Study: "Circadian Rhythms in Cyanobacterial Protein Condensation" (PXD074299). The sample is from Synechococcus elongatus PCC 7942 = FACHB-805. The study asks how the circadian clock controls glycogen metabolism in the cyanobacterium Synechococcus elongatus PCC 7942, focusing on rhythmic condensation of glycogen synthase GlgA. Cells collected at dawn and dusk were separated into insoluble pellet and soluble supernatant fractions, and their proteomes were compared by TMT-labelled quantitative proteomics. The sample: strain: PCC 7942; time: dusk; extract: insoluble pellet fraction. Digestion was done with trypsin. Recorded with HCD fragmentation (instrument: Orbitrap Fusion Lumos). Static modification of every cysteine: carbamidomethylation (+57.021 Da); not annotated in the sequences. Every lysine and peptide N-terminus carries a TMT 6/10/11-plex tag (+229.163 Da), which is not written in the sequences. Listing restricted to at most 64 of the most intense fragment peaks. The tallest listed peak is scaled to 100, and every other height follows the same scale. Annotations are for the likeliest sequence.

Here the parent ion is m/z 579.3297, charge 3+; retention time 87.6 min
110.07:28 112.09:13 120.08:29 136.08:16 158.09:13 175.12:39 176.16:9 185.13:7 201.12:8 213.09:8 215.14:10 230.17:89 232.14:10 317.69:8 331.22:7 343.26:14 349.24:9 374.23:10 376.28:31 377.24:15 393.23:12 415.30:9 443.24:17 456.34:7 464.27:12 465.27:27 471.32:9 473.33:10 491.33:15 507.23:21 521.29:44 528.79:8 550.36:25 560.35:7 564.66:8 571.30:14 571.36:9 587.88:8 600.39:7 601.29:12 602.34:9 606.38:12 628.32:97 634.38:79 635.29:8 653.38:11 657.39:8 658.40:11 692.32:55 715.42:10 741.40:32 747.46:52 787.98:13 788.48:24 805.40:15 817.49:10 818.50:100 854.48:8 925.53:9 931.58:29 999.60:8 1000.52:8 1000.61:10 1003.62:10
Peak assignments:
y1 +R	175.12
y2 +G	232.14
y5 +GAM[Oxidation]	507.23
y6 +Q	635.29
y7 +G	692.32
y8 +I	805.40
b1 +Y	393.23
b2 +Q	521.29
b3 +L	634.38
b4 +L	747.46
b5 +A	818.50
b6 +L	931.58
y1-NH3	158.09
y5-CH4SO	443.24
y6-CH4SO	571.30
y7-CH4SO	628.32
y8-CH4SO	741.40
y9-CH4SO	854.48
y10-CH4SO	925.53
a3	606.38
immonium R-NH3	112.09
immonium Y	136.08
intact tag	230.17
Rank 1: YQLLALIGQGAM[Oxidation]GR
Certainty: 0.99
Mods: oxidation on M12 | From protein: Serine/threonine protein kinase (Synpcc7942_0600, Q31QN7) | Location: 16-29 | Organism: Synechococcus elongatus | Stretches of unproven order: G10-M12